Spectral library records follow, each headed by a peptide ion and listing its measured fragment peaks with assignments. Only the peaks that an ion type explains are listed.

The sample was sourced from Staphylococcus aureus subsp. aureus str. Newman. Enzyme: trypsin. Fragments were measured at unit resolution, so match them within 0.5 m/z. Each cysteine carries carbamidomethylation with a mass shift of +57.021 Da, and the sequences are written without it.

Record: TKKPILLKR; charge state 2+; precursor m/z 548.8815
[
175.1:1 y1+
212.1:3 b2-H2O+
230.1:12 b2+
340.3:2 b3-H2O+
358.2:5 b3+
370.3:2 y6++
434.4:23 y7++
529.4:2 y4+
722.6:1 y6-NH3+
739.6:100 y6+
740.5:14 y6+ isotope
794.6:1 b7+
867.7:27 y7+
868.7:4 y7+ isotope
922.7:4 b8+
]
Est. probability: 99%